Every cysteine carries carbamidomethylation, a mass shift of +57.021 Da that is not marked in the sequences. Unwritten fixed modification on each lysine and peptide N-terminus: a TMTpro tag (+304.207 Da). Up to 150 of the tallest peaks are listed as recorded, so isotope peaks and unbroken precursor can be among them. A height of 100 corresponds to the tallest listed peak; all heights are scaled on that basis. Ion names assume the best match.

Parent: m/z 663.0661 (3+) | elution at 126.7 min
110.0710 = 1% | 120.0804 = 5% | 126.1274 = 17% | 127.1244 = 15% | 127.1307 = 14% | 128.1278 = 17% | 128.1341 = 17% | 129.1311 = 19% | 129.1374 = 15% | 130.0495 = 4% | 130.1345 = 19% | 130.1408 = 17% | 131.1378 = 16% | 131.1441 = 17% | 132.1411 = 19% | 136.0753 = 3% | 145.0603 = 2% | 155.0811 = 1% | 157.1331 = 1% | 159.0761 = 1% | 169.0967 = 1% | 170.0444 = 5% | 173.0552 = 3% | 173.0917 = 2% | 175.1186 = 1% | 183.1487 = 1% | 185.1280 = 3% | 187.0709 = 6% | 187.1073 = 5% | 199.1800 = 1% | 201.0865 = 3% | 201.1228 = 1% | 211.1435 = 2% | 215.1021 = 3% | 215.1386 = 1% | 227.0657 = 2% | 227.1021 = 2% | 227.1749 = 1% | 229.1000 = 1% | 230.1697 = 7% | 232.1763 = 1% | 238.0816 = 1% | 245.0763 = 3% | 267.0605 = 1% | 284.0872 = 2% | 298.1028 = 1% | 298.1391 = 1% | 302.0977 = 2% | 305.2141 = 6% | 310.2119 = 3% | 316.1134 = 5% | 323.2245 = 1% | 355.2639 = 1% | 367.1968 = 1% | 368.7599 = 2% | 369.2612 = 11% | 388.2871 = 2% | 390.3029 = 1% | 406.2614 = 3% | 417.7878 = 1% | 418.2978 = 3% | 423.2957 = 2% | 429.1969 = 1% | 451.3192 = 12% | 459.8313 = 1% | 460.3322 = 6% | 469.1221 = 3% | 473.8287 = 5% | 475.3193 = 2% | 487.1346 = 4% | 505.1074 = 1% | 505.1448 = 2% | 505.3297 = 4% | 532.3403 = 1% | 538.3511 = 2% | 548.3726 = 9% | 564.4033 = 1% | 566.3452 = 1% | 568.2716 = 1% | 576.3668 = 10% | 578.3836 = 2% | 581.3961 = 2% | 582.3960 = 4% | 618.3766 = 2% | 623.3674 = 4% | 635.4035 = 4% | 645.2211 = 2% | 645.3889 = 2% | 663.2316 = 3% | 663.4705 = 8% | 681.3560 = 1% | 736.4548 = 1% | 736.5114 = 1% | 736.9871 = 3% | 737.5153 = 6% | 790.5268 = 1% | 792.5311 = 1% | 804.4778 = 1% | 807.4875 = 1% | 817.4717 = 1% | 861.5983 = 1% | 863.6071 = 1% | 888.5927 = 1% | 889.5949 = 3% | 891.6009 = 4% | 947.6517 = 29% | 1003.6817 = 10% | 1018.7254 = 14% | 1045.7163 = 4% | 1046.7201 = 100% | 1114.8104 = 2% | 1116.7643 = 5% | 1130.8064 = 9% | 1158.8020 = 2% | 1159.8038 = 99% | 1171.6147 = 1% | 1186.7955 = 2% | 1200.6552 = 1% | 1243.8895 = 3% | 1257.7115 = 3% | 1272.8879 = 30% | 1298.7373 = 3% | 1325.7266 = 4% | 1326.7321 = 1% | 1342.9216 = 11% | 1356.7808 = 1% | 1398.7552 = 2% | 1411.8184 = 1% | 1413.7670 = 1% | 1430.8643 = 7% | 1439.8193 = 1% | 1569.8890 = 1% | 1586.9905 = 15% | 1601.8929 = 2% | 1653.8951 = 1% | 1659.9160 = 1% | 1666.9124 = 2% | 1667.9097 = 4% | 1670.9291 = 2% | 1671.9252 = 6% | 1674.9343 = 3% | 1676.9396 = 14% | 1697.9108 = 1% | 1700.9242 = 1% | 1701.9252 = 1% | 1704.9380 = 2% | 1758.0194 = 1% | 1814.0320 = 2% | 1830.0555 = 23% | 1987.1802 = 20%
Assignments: y1 451.3192; y2 548.3726; y8 1257.7115; y9 1356.7808; y11 1569.8890; b1 418.2978; b2 532.3403; b10 1439.8193; a1 390.3029; a10 1411.8184; prec 1987.1802; Imm-F 120.0804; whole tag 305.2141; reporter 126.1274; reporter 127.1244; reporter 127.1307; reporter 128.1278; reporter 128.1341; reporter 129.1311; reporter 129.1374; reporter 130.1345; reporter 130.1408; reporter 131.1378; reporter 131.1441; reporter 132.1411
ID: LNVVAFLNELPK, carrying a sodium ion in place of a proton (+21.982 Da) at an undetermined site 0.25
Neutral mass: 1986.176 Da

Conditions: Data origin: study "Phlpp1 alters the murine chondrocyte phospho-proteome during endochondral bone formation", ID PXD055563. The sample is from Mus musculus. Conditions of this sample: material: chondrocytes; extract: total protein (unenriched); fraction: 12. For digestion, trypsin was used. MS/MS acquired on Orbitrap Fusion Lumos.